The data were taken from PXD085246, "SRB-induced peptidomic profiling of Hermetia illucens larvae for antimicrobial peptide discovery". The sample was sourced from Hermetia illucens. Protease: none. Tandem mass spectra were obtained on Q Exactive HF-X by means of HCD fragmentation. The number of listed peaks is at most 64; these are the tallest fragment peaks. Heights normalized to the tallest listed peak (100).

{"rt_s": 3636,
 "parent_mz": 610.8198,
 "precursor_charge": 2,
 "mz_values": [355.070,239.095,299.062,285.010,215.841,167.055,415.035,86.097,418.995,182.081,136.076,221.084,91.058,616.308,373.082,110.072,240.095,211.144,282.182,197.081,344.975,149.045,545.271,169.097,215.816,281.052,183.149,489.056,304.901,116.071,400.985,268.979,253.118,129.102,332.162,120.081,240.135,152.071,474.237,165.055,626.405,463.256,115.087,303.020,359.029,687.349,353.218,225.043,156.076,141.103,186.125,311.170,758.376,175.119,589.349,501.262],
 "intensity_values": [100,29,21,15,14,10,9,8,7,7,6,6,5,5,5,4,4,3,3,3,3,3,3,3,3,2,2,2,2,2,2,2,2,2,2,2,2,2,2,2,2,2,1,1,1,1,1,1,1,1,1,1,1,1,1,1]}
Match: AAPAYAAAAPLAY (high)
Matched intensity: 12%
Cleavages seen: 9 of 12
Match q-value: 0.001
Neutral mass: 1219.625 Da
Peaks accounted for: 86.097 [immonium L/I], 115.087 [a(2)], 136.076 [immonium Y], 182.081 [y(1)], 240.135 [b(3)], 253.118 [y(2)], 311.170 [b(4)], 463.256 [y(4)], 474.237 [b(5)], 545.271 [b(6)], 616.308 [b(7)], 687.349 [b(8)], 758.376 [b(9)]